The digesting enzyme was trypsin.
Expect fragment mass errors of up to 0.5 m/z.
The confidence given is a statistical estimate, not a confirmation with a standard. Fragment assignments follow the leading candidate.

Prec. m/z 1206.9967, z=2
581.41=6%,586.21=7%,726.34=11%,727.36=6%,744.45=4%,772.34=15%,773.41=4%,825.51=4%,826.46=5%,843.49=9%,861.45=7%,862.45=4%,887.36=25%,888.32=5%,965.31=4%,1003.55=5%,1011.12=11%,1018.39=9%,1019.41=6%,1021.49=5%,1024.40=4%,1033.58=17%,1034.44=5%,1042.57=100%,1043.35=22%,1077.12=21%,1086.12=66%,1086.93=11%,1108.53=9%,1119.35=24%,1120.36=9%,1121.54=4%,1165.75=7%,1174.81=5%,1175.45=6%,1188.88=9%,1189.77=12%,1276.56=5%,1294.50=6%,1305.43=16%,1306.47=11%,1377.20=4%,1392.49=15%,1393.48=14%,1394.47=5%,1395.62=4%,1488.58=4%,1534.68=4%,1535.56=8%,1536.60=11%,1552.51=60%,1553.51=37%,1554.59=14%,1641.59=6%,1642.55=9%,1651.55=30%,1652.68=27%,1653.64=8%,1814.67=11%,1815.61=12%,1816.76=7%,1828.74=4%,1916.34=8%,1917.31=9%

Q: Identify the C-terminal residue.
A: Lysine (K)

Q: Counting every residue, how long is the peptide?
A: 21 amino acid residues.

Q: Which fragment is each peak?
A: y4 586.21, y6 +GE 772.34, y7 +D 887.36, y8 +M 1018.39, y9 +T 1119.35, y11 +GE 1305.43, y12 +S 1392.49, y13 +C[+57.0215] 1552.51, y14 +V 1651.55, y14^2+ 826.46, y15 +Y 1814.67, y18^2+ +PAT 1042.57, y19^2+ +S 1086.12, b8 861.45, b9 +C[+57.0215] 1021.49, b10 +S 1108.53, b12 +GE 1294.50, b15 +TMD 1641.59, y13-17 1535.56, y18-18^2+ 1033.58, y19-18^2+ 1077.12, b7-18 744.45, b8-18 843.49, b9-18 1003.55, b12-18 1276.56, y6 13C 773.41, b8 13C 862.45, y7 13C 888.32, y8 13C 1019.41, y9 13C 1120.36, y11 13C 1306.47, y12 13C 1393.48, y13 13C 1553.51, y14 13C 1652.68, y15 13C 1815.61

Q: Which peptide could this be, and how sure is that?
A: {"EISPATYVC[+57.0215]SGETMDGEM[+15.9949]YEK": "secure"}

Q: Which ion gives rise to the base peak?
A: The peak at m/z 1042.57 belongs to y18^2+, i.e. the last 18 residues (PATYVCSGETMDGEMYEK), charge 2+.

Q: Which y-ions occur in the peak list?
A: y4, y6, y7, y8, y9, y11, y12, y13, y14, y15, y18 and y19.

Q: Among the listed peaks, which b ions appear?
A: b8, b9, b10, b12 and b15.